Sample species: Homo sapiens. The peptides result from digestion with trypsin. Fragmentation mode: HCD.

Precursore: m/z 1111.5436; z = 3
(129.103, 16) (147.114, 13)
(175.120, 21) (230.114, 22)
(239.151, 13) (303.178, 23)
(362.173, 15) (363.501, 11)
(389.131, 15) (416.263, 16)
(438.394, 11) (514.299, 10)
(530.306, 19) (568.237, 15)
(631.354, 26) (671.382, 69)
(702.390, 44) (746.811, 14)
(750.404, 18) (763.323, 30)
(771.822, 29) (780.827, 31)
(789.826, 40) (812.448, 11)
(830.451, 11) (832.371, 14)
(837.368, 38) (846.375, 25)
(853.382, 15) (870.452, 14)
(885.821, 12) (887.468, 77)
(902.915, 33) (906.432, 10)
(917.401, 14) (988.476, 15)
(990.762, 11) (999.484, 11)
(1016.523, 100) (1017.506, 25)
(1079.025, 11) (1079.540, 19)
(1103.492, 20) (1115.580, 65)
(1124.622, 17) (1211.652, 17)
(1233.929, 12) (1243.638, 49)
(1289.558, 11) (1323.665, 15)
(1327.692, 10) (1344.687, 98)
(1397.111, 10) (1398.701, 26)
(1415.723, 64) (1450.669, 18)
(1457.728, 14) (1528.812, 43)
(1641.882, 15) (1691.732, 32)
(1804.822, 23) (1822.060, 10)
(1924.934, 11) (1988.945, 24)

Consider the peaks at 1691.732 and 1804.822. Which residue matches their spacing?
The residue matching the gap of 113.090 is leucine or isoleucine (L/I), residue mass 113.084.

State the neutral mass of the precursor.
Computed: 3331.609 Da. Method: (m/z − 1.00728) × 3.

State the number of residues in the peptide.
It contains 31 residues.

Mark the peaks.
{"175.12": "y1", "230.11": "int. TQ", "239.15": "b2-NH3", "303.18": "y2", "389.13": "int. SGED", "416.26": "y3", "530.31": "y4", "631.35": "y5", "702.39": "y6", "763.32": "b6", "780.83": "b15-H2O++", "789.83": "b15++", "830.45": "y7", "837.37": "b16-H2O++", "846.38": "b16++", "870.45": "y8-NH3", "887.47": "y8", "902.92": "b17++", "917.40": "b8", "999.48": "y9-NH3", "1016.52": "y9", "1103.49": "b10", "1115.58": "y10", "1243.64": "y11", "1289.56": "b12", "1344.69": "y12", "1398.70": "y13-NH3", "1415.72": "y13", "1450.67": "b28-NH3++", "1528.81": "y14", "1641.88": "y15", "1691.73": "b16", "1804.82": "b17", "1924.93": "b19-CH4SO", "1988.95": "b19"}

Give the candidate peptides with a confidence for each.
VREAM(ox)C(cam)PGVSGEDSSLLLATQVEGQATNLQR - 99%

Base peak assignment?
You are looking at y9 at m/z 1016.523, which corresponds to the last 9 residues (EGQATNLQR), charge 1+.

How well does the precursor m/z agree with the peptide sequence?
With a calculated m/z of 1111.5452, the error comes to -1.4 ppm.